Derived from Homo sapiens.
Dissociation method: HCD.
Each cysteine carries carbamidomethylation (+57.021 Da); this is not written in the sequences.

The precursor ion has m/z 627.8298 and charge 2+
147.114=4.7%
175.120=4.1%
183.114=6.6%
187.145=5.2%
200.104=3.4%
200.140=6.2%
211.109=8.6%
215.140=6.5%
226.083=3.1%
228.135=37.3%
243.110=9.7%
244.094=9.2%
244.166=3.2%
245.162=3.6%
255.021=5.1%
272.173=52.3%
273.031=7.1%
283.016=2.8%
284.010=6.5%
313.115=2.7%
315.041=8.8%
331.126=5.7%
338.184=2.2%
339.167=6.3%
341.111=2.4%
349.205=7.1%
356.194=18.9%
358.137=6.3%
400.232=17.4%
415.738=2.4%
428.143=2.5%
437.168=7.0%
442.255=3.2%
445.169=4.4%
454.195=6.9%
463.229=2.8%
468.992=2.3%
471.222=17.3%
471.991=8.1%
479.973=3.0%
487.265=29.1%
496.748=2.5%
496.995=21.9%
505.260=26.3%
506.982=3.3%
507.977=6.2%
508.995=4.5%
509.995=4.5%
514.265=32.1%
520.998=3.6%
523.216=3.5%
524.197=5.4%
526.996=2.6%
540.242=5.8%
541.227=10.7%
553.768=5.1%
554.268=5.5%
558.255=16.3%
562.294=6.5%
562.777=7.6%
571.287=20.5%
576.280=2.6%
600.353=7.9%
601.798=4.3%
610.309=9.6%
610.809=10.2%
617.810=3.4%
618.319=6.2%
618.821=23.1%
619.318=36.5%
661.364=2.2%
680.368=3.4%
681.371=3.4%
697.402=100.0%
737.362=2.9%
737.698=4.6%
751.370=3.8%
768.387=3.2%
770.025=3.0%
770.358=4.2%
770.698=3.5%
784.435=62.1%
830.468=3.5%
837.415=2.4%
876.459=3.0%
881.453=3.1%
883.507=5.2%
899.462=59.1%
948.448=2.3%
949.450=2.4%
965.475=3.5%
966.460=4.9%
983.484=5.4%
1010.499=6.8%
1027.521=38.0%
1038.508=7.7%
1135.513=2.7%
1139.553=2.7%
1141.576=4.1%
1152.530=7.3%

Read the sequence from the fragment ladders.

From precursor m/z 627.8298 and charge 2+, the neutral mass comes to 1253.645 Da.

We read the y series from the C-terminus, starting from water plus a proton (19.018):
y1 175.120: +156.102 = R
y2 272.173: +97.053 = P
y3 400.232: +128.059 = Q
y4 487.265: +87.033 = S
y5 600.353: +113.088 = L/I
y6 697.402: +97.049 = P
y7 784.435: +87.033 = S
y8 899.462: +115.027 = D
y9 1027.521: +128.059 = Q
Last y ion to MH+: 227.13 = a gap consistent with A + R, or L/I + N, or Q + V

Series: b; read from: N-terminus; start: a proton (1.007):
b2 228.135: +227.128 = a gap consistent with A + R, or L/I + N, or Q + V
b3 356.194: +128.059 = Q
b4 471.222: +115.028 = D
b5 558.255: +87.033 = S
b7 768.387: +210.132 = a gap consistent with L/I + P
b9 983.484: +215.097 = a gap consistent with N + T, or Q + S
The whole peptide (MH+ - H2O) lies 253.16 above the last b ion, matching a gap consistent with P + R

Combined: [227.128]QDSPLSQPR. These steps give only the mass of each gap. L stands for leucine or isoleucine, which have the same mass.

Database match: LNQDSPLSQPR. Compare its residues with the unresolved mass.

227.128: LN, 227.127 by calculation
Calculated mass 1253.636 Da; observed 1253.645 Da.

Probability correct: 99%
Labelled peaks: 175.120 -> y1+ | 200.140 -> a2+ | 211.109 -> b2-NH3+ | 228.135 -> b2+ | 243.110 -> internal NQ | 244.094 -> internal QD | 272.173 -> y2+ | 313.115 -> internal QDS-H2O | 331.126 -> internal QDS | 338.184 -> b3-H2O+ | 339.167 -> b3-NH3+ | 349.205 -> y6++ | 356.194 -> b3+ | 358.137 -> internal NQD | 400.232 -> y3+ | 445.169 -> internal NQDS | 454.195 -> b4-NH3+ | 471.222 -> b4+ | 487.265 -> y4+ | 505.260 -> y9-H2O++ | 514.265 -> y9++ | 540.242 -> b5-H2O+ | 541.227 -> b5-NH3+ | 558.255 -> b5+ | 562.777 -> y10-NH3++ | 571.287 -> y10++ | 600.353 -> y5+ | 618.821 -> precursor-H2O++ | 619.318 -> precursor-NH3++ | 697.402 -> y6+ | 751.370 -> b7-NH3+ | 768.387 -> b7+ | 784.435 -> y7+ | 837.415 -> b8-H2O+ | 881.453 -> y8-H2O+ | 899.462 -> y8+ | 965.475 -> b9-H2O+ | 966.460 -> b9-NH3+ | 983.484 -> b9+ | 1010.499 -> y9-NH3+ | 1027.521 -> y9+